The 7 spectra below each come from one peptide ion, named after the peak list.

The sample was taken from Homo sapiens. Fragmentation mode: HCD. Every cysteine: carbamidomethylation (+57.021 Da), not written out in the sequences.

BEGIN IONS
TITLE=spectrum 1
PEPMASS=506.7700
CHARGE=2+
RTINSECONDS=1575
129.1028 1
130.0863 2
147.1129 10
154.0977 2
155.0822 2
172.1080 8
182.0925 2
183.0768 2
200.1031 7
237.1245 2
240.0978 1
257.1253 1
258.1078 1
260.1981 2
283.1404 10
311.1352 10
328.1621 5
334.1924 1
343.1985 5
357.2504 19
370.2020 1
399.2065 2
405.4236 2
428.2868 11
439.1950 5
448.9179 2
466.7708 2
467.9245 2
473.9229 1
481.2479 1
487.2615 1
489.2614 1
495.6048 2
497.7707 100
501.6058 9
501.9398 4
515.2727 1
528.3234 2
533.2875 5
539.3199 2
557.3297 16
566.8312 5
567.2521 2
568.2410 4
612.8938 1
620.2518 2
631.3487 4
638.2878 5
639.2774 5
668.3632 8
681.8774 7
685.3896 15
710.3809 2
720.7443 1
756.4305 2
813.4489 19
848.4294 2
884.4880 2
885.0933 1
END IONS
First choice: QAGAQEAPIK (highly likely)
Modifications: none
Elemental formula: C43H73N13O15
Peak assignments: 497.7707 is p-H2O^2 | 813.4489 is y8 | 357.2504 is y3 | 557.3297 is y5 | 685.3896 is y6 | 428.2868 is y4 | 147.1129 is y1 | 311.1352 is b4-NH3 | 668.3632 is y6-NH3 | 172.1080 is a2 | 200.1031 is b2 | 439.1950 is b5-NH3 | 343.1985 is y6^2 | 639.2774 is b7-NH3 | 638.2878 is b7-H2O | 328.1621 is b4 | 568.2410 is b6-NH3 | 756.4305 is y7 | 183.0768 is b2-NH3 | 130.0863 is y1-NH3 | 182.0925 is b2-H2O | 884.4880 is y9 | 539.3199 is y5-H2O | 848.4294 is b9-H2O | 567.2521 is b6-H2O | 260.1981 is y2 | 257.1253 is b3 | 334.1924 is y6-H2O^2 | 370.2020 is y7-NH3^2 | 258.1078 is int(QE) | 129.1028 is y1-H2O | 240.0978 is b3-NH3

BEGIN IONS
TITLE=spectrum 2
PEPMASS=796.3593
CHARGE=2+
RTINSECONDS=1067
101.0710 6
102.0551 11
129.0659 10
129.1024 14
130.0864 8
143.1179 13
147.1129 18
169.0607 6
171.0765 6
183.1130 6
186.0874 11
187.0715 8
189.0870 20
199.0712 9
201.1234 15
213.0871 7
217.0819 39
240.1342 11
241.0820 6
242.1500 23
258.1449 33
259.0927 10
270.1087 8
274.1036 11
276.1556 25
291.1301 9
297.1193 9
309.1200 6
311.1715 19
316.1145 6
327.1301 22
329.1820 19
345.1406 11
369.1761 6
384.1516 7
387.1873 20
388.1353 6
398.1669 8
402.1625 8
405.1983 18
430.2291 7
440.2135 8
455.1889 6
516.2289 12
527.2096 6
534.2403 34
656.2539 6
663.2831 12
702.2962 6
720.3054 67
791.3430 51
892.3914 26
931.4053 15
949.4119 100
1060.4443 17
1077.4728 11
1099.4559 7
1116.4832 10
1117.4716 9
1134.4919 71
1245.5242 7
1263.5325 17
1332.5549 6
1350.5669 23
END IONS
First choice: AGISEGQGTAGEEEEK (almost certain)
Modifications: none
Elemental formula: C63H102N18O30
Peak assignments: 949.4119 is y9 | 1134.4919 is y11 | 720.3054 is y6 | 791.3430 is y7 | 217.0819 is int(SE) | 534.2403 is y4 | 258.1449 is y2-H2O | 892.3914 is y8 | 276.1556 is y2 | 242.1500 is b3 | 1350.5669 is y13 | 387.1873 is y3-H2O | 189.0870 is int(SE-CO) | 329.1820 is b4 | 311.1715 is b4-H2O | 405.1983 is y3 | 147.1129 is y1 | 1060.4443 is y10-NH3 | 1263.5325 is y12 | 931.4053 is y9-H2O | 201.1234 is int(IS) | 129.1024 is y1-H2O | 663.2831 is y5 | 516.2289 is y4-H2O | 274.1036 is int(SEG) | 102.0551 is immonium E | 186.0874 is int(GQ) | 1077.4728 is y10 | 1116.4832 is y11-H2O | 129.0659 is b2 | 259.0927 is int(EE) | 199.0712 is int(SE-H2O) | 1117.4716 is y11-NH3 | 130.0864 is y1-NH3 | 402.1625 is int(SEGQ) | 187.0715 is int(EG) | 440.2135 is b5-H2O | 1245.5242 is y12-H2O | 702.2962 is y6-H2O | 388.1353 is int(EEE) | 169.0607 is int(EG-H2O) | 1332.5549 is y13-H2O | 183.1130 is int(IS-H2O) | 241.0820 is int(EE-H2O) | 101.0710 is a2 | 316.1145 is int(GEE)

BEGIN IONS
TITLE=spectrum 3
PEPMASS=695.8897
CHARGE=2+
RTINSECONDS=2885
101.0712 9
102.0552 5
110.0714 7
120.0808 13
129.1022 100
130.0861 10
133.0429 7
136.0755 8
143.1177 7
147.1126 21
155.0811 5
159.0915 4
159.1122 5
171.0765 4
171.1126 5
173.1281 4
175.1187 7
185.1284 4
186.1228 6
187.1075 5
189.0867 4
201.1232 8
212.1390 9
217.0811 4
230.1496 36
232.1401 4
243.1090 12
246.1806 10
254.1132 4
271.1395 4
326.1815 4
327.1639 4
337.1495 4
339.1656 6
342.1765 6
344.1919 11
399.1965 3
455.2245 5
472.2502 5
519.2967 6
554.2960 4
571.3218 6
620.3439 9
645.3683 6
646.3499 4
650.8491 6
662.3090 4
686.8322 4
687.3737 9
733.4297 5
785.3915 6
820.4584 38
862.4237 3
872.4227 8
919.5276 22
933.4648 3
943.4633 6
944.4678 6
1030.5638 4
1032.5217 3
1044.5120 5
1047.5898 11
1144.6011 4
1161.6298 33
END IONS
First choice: TKNQVSLTCLVK (almost certain)
Modifications: only the fixed ones
Elemental formula: C59H107N17O19S
Peak assignments: 129.1022 is y1-H2O | 820.4584 is y7 | 230.1496 is b2 | 1161.6298 is y10 | 919.5276 is y8 | 147.1126 is y1 | 243.1090 is int(NQ) | 1047.5898 is y9 | 344.1919 is b3 | 130.0861 is y1-NH3 | 246.1806 is y2 | 620.3439 is y5 | 101.0712 is immonium Q | 212.1390 is b2-H2O | 687.3737 is p-NH3^2 | 201.1232 is int(SL) | 133.0429 is immonium C(cam) | 519.2967 is y4 | 342.1765 is int(NQV) | 645.3683 is y11^2 | 571.3218 is b5 | 733.4297 is y6 | 187.1075 is int(VS) | 159.1122 is int(VS-CO) | 472.2502 is b4 | 455.2245 is b4-NH3 | 1030.5638 is y9-NH3 | 1144.6011 is y10-NH3 | 173.1281 is int(SL-CO) | 554.2960 is b5-NH3 | 327.1639 is b3-NH3 | 326.1815 is b3-H2O | 1032.5217 is b9

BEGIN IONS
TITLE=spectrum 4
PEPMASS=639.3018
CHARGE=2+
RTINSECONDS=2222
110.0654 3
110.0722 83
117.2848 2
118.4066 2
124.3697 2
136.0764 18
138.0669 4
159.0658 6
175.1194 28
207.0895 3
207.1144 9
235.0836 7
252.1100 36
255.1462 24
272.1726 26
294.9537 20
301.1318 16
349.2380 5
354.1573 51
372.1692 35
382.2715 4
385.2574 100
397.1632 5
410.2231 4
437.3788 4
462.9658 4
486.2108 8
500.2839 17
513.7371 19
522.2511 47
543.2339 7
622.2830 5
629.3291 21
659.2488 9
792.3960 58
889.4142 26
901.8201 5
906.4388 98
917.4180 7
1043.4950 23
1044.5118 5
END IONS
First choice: AYHNYEDLPR (almost certain)
Modifications: none
Elemental formula: C57H80N16O18
Peak assignments: 385.2574 is y3 | 906.4388 is y7 | 110.0722 is immonium H | 792.3960 is y6 | 354.1573 is b3-H2O | 522.2511 is y8^2 | 252.1100 is int(HN) | 372.1692 is b3 | 175.1194 is y1 | 889.4142 is y7-NH3 | 272.1726 is y2 | 255.1462 is y2-NH3 | 1043.4950 is y8 | 629.3291 is y5 | 513.7371 is y8-NH3^2 | 136.0764 is immonium Y | 500.2839 is y4 | 301.1318 is int(YH) | 207.1144 is a2 | 486.2108 is b4 | 543.2339 is b9-H2O^2

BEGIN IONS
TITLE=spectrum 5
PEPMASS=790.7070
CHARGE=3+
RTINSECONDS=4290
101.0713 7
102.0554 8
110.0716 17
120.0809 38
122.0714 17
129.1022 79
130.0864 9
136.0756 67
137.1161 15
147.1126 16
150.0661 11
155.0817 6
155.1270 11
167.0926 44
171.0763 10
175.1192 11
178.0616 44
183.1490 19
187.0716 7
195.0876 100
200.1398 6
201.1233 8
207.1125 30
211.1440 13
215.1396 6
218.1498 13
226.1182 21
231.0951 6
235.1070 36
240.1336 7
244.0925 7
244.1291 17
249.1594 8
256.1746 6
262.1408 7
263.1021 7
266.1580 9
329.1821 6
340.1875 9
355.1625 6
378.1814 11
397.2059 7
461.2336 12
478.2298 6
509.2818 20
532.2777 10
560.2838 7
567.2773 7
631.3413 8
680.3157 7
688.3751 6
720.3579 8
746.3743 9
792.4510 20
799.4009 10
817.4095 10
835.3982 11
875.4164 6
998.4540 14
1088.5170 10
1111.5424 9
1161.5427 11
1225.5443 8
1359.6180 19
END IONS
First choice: GHPLEGYKEPCGGLEDAVNEAK (highly likely)
Modifications: only the fixed ones
Elemental formula: C101H156N28O36S
Peak assignments: 195.0876 is b2 | 129.1022 is y1-H2O | 136.0756 is immonium Y | 167.0926 is a2 | 1359.6180 is y13 | 110.0716 is immonium H | 147.1126 is y1 | 218.1498 is y2 | 461.2336 is y4 | 1088.5170 is y20^2 | 130.0864 is y1-NH3 | 340.1875 is int(PLE) | 746.3743 is y7 | 102.0554 is immonium E | 201.1233 is y2-NH3 | 631.3413 is y6 | 397.2059 is int(PLEG) | 680.3157 is y13^2 | 329.1821 is y3-H2O | 875.4164 is y8 | 200.1398 is y2-H2O | 478.2298 is int(EGYK)

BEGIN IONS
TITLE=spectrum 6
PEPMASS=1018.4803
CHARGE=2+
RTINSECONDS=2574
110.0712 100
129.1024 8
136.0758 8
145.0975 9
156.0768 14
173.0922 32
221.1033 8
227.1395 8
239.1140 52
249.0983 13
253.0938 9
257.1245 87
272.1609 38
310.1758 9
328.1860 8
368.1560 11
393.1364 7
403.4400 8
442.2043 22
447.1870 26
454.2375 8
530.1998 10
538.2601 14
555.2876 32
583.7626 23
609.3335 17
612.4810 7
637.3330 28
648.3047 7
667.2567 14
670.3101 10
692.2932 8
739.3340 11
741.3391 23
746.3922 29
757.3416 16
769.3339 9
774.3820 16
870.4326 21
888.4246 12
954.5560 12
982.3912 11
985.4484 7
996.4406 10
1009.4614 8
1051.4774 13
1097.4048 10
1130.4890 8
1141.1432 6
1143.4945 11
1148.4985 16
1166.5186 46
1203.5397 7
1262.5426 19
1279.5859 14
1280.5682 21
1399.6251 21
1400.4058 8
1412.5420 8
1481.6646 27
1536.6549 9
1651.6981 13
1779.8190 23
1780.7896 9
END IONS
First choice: TAVIDHHNYDISDLGQHT (almost certain)
Modifications: none
Elemental formula: C87H130N26O31
Peak assignments: 110.0712 is immonium H | 257.1245 is y2 | 239.1140 is y2-H2O | 1166.5186 is b10 | 272.1609 is b3 | 555.2876 is y5 | 173.0922 is b2 | 746.3922 is a7 | 637.3330 is b6 | 1481.6646 is b13 | 583.7626 is b10^2 | 741.3391 is b13^2 | 1779.8190 is b16 | 442.2043 is y4 | 1399.6251 is y12 | 870.4326 is y8 | 1262.5426 is y11 | 609.3335 is a6 | 774.3820 is b7 | 757.3416 is y7 | 1148.4985 is b10-H2O | 1279.5859 is b11 | 538.2601 is y5-NH3 | 1651.6981 is y14 | 1051.4774 is b9 | 888.4246 is b8 | 368.1560 is y3-NH3 | 739.3340 is y7-H2O | 530.1998 is int(HNYD) | 670.3101 is y6 | 1536.6549 is y13 | 145.0975 is a2 | 253.0938 is int(DH) | 328.1860 is int(VID) | 1130.4890 is y10-H2O | 1009.4614 is p-H2O^2 | 136.0758 is immonium Y | 985.4484 is y9 | 393.1364 is int(NYD)

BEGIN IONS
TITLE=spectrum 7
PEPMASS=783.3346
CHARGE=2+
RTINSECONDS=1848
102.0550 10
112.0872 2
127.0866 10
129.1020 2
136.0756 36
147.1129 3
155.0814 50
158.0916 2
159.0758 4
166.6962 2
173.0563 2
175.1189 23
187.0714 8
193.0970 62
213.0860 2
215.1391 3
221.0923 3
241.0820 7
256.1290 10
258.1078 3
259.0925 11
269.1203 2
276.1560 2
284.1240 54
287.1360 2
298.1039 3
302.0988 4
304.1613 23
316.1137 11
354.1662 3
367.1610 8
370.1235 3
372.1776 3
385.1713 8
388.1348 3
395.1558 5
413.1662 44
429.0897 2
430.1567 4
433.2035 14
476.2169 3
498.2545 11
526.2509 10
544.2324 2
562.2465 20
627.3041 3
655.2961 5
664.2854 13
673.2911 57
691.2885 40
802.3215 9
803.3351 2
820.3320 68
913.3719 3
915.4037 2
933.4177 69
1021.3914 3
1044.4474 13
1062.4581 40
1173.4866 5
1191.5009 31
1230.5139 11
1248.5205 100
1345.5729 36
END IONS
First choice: GYPGEELEEEEER (almost certain)
Modifications: none
Elemental formula: C65H96N16O29
Peak assignments: 1248.5205 is y10 | 933.4177 is y7 | 820.3320 is y6 | 193.0970 is a2 | 673.2911 is y11^2 | 284.1240 is int(PGE) | 155.0814 is int(PG) | 413.1662 is int(PGEE) | 1062.4581 is y8 | 691.2885 is y5 | 136.0756 is immonium Y | 1345.5729 is y11 | 1191.5009 is y9 | 304.1613 is y2 | 175.1189 is y1 | 562.2465 is y4 | 433.2035 is y3 | 664.2854 is y11-H2O^2 | 1044.4474 is y8-H2O | 259.0925 is int(EE) | 1230.5139 is y10-H2O | 316.1137 is int(GEE) | 526.2509 is int(PGEEL) | 102.0550 is immonium E | 127.0866 is int(PG-CO) | 802.3215 is y6-H2O | 187.0714 is int(GE) | 241.0820 is int(EE-H2O) | 655.2961 is int(PGEELE) | 1173.4866 is y9-H2O | 159.0758 is int(GE-CO) | 221.0923 is b2 | 388.1348 is int(EEE) | 372.1776 is int(EEL) | 370.1235 is int(EEE-H2O) | 298.1039 is int(GEE-H2O) | 354.1662 is int(EEL-H2O) | 112.0872 is immonium R-NH3 | 287.1360 is y2-NH3 | 544.2324 is y4-H2O | 915.4037 is y7-H2O | 158.0916 is y1-NH3